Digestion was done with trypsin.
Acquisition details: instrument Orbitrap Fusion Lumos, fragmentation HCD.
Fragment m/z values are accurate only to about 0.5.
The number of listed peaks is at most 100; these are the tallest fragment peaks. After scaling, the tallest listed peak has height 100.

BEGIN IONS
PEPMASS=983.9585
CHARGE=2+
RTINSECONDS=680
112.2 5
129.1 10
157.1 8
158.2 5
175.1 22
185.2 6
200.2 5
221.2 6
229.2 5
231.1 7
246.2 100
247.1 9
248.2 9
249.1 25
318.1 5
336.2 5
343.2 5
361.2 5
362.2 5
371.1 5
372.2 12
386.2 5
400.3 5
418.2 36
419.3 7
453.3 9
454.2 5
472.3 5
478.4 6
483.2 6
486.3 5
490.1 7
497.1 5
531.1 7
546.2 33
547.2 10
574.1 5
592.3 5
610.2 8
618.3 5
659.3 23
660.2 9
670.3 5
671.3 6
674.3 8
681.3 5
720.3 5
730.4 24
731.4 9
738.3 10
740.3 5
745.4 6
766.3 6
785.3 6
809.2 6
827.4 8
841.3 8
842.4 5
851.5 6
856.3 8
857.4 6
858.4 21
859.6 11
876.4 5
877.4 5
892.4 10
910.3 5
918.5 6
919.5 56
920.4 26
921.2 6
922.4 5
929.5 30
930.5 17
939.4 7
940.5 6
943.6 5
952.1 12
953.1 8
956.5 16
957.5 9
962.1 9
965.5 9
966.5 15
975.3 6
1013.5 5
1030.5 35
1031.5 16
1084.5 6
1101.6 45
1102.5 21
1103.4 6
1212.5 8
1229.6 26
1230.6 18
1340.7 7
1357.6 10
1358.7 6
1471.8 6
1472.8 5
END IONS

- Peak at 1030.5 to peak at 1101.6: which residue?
  Measured gap 71.1 versus residue mass 71.0: a match to alanine (A).

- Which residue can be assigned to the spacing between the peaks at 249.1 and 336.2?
  The residue mass of serine (S) is 87.0, which matches the gap of 87.1.

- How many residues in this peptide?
  The peptide is 18 residues long.

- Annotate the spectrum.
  {"y1 +R": 175.1, "y2 +A": 246.2, "y3 +D": 361.2, "y4 +G": 418.2, "y5 +K": 546.2, "y6 +L": 659.3, "y7 +A": 730.4, "y8 +Q": 858.4, "y9 +A": 929.5, "y10 +T": 1030.5, "y11 +A": 1101.6, "y12 +Q": 1229.6, "y13 +Q": 1357.6, "y14 +N": 1471.8, "b2 +M[Oxidation]T": 249.1, "b3 +S": 336.2, "b5 +C[Carbamidomethyl]N": 610.2, "b6 +Q": 738.3, "y1-H2O": 157.1, "y2-NH3": 229.2, "y3-H2O": 343.2, "y4-H2O": 400.3, "y8-NH3": 841.3, "y10-NH3": 1013.5, "y11-NH3": 1084.5, "y12-NH3": 1212.5, "y13-NH3": 1340.7, "b2-H2O": 231.1, "b3-H2O": 318.1, "b5-H2O": 592.3, "b6-H2O": 720.3, "a2": 221.2, "y4 13C": 419.3, "y5 13C": 547.2, "y6 13C": 660.2, "y7 13C": 731.4, "y8-NH3 13C": 842.4, "y8 13C": 859.6, "y9 13C": 930.5, "y10 13C": 1031.5, "y11 13C": 1102.5, "y12 13C": 1230.6, "y13 13C": 1358.7, "y14 13C": 1472.8}

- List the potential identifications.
  M[Oxidation]TSC[Carbamidomethyl]NQQATAQALKGDAR - 99%

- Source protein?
  Phosphate starvation-inducible protein PsiF (psiF, P0AFM4), residues 33 to 50.

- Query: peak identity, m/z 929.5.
  m/z 929.5 represents y9, namely the last 9 residues (AQALKGDAR), charge 1+.

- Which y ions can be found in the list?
  y1, y2, y3, y4, y5, y6, y7, y8, y9, y10, y11, y12, y13 and y14.

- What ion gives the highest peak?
  That peak, m/z 246.2, is y2: the last 2 residues (AR), charge 1+.